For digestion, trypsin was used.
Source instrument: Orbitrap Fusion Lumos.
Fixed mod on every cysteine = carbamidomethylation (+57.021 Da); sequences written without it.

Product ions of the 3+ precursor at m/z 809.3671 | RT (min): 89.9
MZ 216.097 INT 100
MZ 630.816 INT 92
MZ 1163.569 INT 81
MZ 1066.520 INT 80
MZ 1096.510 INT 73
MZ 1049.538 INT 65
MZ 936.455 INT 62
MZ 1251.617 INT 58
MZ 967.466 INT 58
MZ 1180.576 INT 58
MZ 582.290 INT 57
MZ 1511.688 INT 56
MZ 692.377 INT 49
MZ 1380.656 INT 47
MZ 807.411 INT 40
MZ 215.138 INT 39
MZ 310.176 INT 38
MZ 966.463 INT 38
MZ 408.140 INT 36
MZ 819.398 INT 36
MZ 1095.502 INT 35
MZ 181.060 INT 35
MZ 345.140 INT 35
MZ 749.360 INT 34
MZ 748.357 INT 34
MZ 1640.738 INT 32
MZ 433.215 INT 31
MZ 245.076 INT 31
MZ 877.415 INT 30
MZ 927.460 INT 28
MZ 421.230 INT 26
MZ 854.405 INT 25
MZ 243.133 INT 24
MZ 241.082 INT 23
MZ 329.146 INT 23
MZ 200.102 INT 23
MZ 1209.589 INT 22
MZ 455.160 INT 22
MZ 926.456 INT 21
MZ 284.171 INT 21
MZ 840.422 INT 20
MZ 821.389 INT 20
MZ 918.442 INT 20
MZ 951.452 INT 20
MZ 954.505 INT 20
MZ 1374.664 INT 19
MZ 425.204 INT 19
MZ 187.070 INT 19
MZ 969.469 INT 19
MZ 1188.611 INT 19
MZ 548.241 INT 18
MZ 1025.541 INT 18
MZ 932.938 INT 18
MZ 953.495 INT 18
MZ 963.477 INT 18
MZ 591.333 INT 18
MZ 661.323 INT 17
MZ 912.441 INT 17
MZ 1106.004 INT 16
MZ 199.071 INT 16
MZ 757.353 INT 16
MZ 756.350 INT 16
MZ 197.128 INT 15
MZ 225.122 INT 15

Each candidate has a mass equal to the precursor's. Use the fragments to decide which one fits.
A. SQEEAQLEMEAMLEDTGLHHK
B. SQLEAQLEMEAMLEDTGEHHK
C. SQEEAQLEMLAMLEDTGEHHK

SQEEAQLEMEAMLEDTGLHHK, listed as A. Matched ions (b and y): 17 for A, 4 for B and 10 for C.

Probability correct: 99%
Interpreted peaks:
* 199.071 = b2-NH3
* 200.102 = internal AQ
* 215.138 = internal LE-CO
* 216.097 = b2
* 225.122 = internal LE-H2O
* 243.133 = internal LE
* 284.171 = y2
* 329.146 = internal EAQ
* 345.140 = b3
* 421.230 = y3
* 591.333 = y5
* 692.377 = y6
* 756.350 = y13++
* 807.411 = y7
* 877.415 = y15++
* 918.442 = y8-H2O
* 932.938 = y16-NH3++
* 936.455 = y8
* 1049.538 = y9
* 1106.004 = y19++
* 1180.576 = y10
* 1251.617 = y11
* 1380.656 = y12
* 1511.688 = y13
* 1640.738 = y14
Probable co-eluting peptide: EDYIEFASLDGSNR, charge 2, m/z 808.36; its peaks: b2 245.076, b3 408.140, y4 433.215, y5 548.241, y6 661.323, y7 748.357, y8 819.398, y9 966.463, y10 1095.502